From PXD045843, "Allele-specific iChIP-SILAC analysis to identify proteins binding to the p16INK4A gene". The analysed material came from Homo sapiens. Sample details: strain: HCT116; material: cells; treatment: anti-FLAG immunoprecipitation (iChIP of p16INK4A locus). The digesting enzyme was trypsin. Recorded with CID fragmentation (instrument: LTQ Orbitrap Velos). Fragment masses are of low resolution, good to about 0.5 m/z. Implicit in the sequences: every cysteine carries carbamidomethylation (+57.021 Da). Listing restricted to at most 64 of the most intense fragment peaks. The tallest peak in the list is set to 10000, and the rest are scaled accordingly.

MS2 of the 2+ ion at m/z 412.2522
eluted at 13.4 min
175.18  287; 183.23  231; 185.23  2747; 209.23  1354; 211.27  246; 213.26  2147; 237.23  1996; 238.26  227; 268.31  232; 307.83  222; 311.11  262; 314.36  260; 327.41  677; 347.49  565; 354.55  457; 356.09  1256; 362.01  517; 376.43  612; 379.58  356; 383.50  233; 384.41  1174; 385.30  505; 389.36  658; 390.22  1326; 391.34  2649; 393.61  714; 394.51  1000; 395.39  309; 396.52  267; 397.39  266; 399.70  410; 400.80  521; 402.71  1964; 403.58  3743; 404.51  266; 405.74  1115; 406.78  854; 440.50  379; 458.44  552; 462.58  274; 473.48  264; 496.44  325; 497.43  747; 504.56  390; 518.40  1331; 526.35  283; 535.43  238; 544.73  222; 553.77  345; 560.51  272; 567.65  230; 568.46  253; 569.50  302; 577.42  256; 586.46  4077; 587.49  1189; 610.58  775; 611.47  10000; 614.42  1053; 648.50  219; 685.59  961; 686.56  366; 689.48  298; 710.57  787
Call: HVQGILR as its M+1 isotope
Certainty: 85%
Elemental formula: C36H63N13O9; Intensity explained: 27%; Residues whose order the peaks leave open: G4-I5
Matched peaks:
175.18  287 y1; 183.23  231 none; 185.23  2747 none; 209.23  1354 a2; 211.27  246 none; 213.26  2147 none; 237.23  1996 b2; 238.26  227 none; 268.31  232 none; 307.83  222 none; 311.11  262 none; 314.36  260 none; 327.41  677 none; 347.49  565 none; 354.55  457 none; 356.09  1256 none; 362.01  517 none; 376.43  612 none; 379.58  356 none; 383.50  233 none; 384.41  1174 y3-17; 385.30  505 none; 389.36  658 none; 390.22  1326 none; 391.34  2649 none; 393.61  714 none; 394.51  1000 none; 395.39  309 none; 396.52  267 none; 397.39  266 none; 399.70  410 none; 400.80  521 none; 402.71  1964 parent-18^2+; 403.58  3743 none; 404.51  266 none; 405.74  1115 none; 406.78  854 none; 440.50  379 none; 458.44  552 y4; 462.58  274 none; 473.48  264 none; 496.44  325 none; 497.43  747 none; 504.56  390 none; 518.40  1331 b5-17; 526.35  283 none; 535.43  238 b5; 544.73  222 none; 553.77  345 none; 560.51  272 none; 567.65  230 none; 568.46  253 none; 569.50  302 none; 577.42  256 none; 586.46  4077 y5; 587.49  1189 y5 iso1; 610.58  775 none; 611.47  10000 none; 614.42  1053 none; 648.50  219 b6; 685.59  961 y6; 686.56  366 y6 iso1; 689.48  298 none; 710.57  787 none